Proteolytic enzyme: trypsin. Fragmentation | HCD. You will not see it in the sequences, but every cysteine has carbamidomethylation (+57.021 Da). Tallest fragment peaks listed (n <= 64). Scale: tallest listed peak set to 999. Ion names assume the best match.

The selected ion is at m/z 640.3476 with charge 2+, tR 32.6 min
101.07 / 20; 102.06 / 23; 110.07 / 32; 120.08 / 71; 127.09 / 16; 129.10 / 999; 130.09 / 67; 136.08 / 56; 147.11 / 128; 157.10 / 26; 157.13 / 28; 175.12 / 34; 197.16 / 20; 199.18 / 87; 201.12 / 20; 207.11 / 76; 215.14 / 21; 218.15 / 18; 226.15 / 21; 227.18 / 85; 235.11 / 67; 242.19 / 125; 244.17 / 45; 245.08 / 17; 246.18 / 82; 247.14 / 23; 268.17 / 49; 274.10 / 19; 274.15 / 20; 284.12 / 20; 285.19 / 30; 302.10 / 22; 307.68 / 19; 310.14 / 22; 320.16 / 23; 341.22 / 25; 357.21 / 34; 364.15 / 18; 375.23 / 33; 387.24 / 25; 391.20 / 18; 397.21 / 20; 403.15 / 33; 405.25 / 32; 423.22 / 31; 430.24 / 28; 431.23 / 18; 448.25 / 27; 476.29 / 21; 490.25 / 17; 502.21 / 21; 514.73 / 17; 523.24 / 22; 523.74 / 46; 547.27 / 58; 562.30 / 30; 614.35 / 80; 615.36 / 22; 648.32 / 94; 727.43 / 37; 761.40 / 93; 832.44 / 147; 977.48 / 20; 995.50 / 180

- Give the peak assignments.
  147.11 is y1 | 246.18 is y2 | 375.23 is y3 | 490.25 is y4 | 547.27 is y5 | 648.32 is y6 | 761.40 is y7 | 832.44 is y8 | 995.50 is y9 | 562.30 is y10++ | 157.10 is b1 | 285.19 is b2 | 448.25 is b3 | 130.09 is y1-NH3 | 357.21 is y3-H2O | 268.17 is b2-NH3 | 430.24 is b3-H2O | 431.23 is b3-NH3 | 129.10 is a1 | 207.11 is int. YA-CO | 215.14 is int. LT | 235.11 is int. YA | 245.08 is int. DE | 274.10 is int. TGD | 302.10 is int. GDE | 403.15 is int. TGDE | 476.29 is int. KYAL | 102.06 is imm(E) | 136.08 is imm(Y)

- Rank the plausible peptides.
  [Carbamyl]-LKYALTGDEVK, 0.99

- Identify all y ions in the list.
  y1, y2, y3, y4, y5, y6, y7, y8, y9 and y10.

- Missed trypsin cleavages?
  1, located after K2.

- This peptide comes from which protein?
  Small ribosomal subunit protein eS4, X isoform (RPS4X, P62701), residues 52 to 62 (shared; other genes: 2).

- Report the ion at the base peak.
  The signal at m/z 129.10 corresponds to a1, namely the first residue (L), charge 1+, minus CO.